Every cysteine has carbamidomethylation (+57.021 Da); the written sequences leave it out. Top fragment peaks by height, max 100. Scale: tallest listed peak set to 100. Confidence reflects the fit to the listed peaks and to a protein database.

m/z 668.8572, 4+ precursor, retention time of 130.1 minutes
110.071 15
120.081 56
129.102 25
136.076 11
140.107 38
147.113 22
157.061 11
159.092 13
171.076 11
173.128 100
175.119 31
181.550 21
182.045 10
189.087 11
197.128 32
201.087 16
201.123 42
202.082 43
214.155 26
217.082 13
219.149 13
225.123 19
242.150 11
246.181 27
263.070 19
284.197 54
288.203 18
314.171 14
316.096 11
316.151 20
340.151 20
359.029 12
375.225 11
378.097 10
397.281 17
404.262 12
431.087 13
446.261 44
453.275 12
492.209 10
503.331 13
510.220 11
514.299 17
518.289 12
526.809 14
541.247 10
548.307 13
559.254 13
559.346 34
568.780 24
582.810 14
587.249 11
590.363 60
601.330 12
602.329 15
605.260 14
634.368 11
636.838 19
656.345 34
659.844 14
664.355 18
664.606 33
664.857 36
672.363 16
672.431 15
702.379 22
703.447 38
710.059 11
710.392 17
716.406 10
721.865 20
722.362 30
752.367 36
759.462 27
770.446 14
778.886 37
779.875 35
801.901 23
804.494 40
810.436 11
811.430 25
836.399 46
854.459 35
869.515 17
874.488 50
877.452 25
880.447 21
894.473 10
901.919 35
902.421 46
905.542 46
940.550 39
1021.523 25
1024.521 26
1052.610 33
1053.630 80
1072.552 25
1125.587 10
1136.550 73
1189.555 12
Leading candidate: QLDSTIGIHPVCAEVFTTLSVTKR
Posterior probability: 0.99
Error: -0.2 ppm
Bond coverage: 13 of 23
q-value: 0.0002
Protein: Thioredoxin reductase 1, cytoplasmic (TXNRD1, Q16881)
Residues: 614-637
Protein's organism: Homo sapiens
Observed mass: 2671.400 Da
Order taken from the database: D3-T5, G7-H9, P10-V15, T22-K23
Peak identities: 175.12 (y1), 404.26 (y3), 503.33 (y4), 590.36 (y5), 703.45 (y6), 804.49 (y7), 905.54 (y8), 453.28 (y8²⁺), 1052.61 (y9), 526.81 (y9²⁺), 854.46 (y15²⁺), 672.36 (y18³⁺), 710.06 (y19³⁺), 636.84 (y23⁴⁺), 242.15 (b2), 225.12 (b2-NH3), 340.15 (b3-NH3), 810.44 (b8-H2O), 752.37 (b14-H2O²⁺), 801.90 (b15-H2O²⁺), 214.16 (a2), 664.36 (p-H2O⁴⁺), 664.61 (p-NH3⁴⁺), 284.20 (int. IGI), 110.07 (imm(H)), 120.08 (imm(F)), 664.86 (p-NH3⁴⁺ 13C), 710.39 (y19³⁺ 13C)
Looks chimeric with: SLDM[Oxidation]DSIIAEVK (2+), giving 147.11 (y1), 201.12 (b2), 246.18 (y2), 316.15 (b3), 375.23 (y3), 446.26 (y4), 559.35 (y5), 672.43 (y6), 759.46 (y7), 874.49 (y8), 1021.52 (y9), 1136.55 (y10)

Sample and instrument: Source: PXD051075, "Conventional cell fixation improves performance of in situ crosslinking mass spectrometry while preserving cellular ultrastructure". The study's record names Escherichia coli and Homo sapiens. The peptides come from proteins digested with trypsin. Acquired on Orbitrap Eclipse with HCD.